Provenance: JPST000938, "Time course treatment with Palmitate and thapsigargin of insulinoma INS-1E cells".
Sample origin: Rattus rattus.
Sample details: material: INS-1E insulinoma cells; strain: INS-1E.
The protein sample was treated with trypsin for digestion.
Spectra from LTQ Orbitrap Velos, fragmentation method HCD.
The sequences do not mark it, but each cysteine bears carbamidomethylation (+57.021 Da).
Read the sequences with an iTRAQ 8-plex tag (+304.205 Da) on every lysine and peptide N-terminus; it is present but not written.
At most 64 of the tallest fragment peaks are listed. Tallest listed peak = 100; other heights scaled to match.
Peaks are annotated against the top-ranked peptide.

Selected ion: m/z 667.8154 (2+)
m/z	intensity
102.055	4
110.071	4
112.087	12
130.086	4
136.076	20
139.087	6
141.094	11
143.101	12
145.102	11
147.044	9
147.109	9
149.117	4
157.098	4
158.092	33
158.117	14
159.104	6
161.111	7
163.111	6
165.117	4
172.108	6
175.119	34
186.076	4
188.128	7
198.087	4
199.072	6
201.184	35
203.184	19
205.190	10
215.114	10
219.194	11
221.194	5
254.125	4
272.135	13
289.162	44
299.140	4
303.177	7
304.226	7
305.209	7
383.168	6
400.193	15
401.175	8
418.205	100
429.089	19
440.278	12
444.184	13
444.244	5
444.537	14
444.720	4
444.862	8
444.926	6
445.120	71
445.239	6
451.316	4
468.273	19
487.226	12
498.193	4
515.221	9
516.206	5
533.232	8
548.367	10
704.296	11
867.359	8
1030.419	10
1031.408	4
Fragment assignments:
| m/z | ion |
|---|---|
| 175.119 | y1 |
| 289.162 | y3 |
| 418.205 | y4 |
| 533.232 | y5 |
| 704.296 | y8 |
| 867.359 | y9 |
| 468.273 | b1 |
| 158.092 | y1-17 |
| 215.114 | y2-17 |
| 272.135 | y3-17 |
| 400.193 | y4-18 |
| 401.175 | y4-17 |
| 515.221 | y5-18 |
| 516.206 | y5-17 |
| 440.278 | a1 |
| 102.055 | immonium E |
| 112.087 | immonium R-17 |
| 136.076 | immonium Y |
| 305.209 | cleaved tag |
Assignment: YYGGGN(+0.98)EGGR - 0.99
Modifications: deamidation on N6
Calculated mass: 1333.6205 Da
Precursor error: -3.2 ppm
Cleavages seen: 6 of 9
Measured neutral mass: 1333.616 Da
Residues the ladder does not order: none